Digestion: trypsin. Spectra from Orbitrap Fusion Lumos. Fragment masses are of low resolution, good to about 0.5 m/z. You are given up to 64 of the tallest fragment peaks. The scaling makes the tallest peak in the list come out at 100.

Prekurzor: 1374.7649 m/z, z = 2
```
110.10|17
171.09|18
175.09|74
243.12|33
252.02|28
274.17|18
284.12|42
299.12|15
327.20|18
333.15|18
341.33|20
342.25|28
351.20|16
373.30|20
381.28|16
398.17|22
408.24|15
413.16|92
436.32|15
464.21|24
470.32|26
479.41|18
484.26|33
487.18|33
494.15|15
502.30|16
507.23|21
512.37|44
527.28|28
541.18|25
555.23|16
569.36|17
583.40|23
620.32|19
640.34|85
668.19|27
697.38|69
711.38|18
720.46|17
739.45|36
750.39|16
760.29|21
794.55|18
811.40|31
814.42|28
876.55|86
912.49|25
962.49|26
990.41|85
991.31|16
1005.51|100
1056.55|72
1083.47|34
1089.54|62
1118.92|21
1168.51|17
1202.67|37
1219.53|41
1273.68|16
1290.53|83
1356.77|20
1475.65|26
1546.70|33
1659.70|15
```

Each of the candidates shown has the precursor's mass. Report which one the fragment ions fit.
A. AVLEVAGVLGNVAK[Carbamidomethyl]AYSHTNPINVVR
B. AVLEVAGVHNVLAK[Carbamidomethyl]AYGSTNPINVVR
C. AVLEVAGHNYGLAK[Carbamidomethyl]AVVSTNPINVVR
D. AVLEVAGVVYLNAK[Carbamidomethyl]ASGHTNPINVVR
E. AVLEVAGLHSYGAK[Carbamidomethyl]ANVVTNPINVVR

Result: B, AVLEVAGVHNVLAK[Carbamidomethyl]AYGSTNPINVVR.

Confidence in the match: 90%
Identified fragments: 110.10 [imm H], 171.09 [b(2)], 175.09 [y(1)], 274.17 [y(2)], 284.12 [b(3)], 373.30 [y(3)], 413.16 [b(4)], 484.26 [a(5)], 487.18 [y(4)], 494.15 [b(5)-H2O], 512.37 [b(5)], 555.23 [a(6)], 583.40 [b(6)], 640.34 [b(7)], 697.38 [y(6)], 711.38 [a(8)], 739.45 [b(8)], 811.40 [y(7)], 876.55 [b(9)], 912.49 [y(8)], 962.49 [a(10)], 990.41 [b(10)], 991.31 [b(10) 13C], 1005.51 [y(18)(2+)], 1056.55 [y(10)], 1083.47 [y(20)(2+)], 1089.54 [b(11)], 1168.51 [y(22)(2+)], 1202.67 [b(12)], 1219.53 [y(11)], 1273.68 [b(13)], 1290.53 [y(12)], 1475.65 [y(13)], 1546.70 [y(14)]